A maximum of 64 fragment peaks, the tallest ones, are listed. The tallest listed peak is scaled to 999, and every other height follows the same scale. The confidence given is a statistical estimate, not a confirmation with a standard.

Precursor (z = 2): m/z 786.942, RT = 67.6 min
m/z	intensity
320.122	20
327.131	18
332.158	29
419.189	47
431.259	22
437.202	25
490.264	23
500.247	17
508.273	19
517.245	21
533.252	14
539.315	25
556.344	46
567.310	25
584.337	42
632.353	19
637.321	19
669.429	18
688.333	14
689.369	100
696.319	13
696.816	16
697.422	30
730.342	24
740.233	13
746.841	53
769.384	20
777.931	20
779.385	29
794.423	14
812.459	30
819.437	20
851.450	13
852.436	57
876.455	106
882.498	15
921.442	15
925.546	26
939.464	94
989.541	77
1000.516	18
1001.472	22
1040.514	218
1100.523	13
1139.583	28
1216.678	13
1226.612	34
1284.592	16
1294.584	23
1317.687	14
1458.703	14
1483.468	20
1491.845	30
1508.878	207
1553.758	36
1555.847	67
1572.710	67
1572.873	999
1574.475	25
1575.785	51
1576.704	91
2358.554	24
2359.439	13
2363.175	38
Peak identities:
- y4, 431.259
- y7 +QLM(ox), 819.437
- y8 +G, 876.455
- y9 +I, 989.541
- y11 +NI, 1216.678
- b5, 584.337
- b6 +I, 697.422
- b8 +GQ, 882.498
- y8-64, 812.459
- y9-64, 925.546
- b5-17, 567.310
- a5, 556.344
- a6, 669.429
- precursor-18^2, 777.931
- precursor, 1572.873
Leading candidate: KIDNIIGQLM(ox)NGLK
Certainty: 90%
Other contenders: none found
Mods: oxidation on M10
Theoretical neutral mass: 1571.8705 Da
Backbone bonds with an ion: 6 of 13
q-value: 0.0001

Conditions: Digest: trypsin. Data were collected on timsTOF Pro.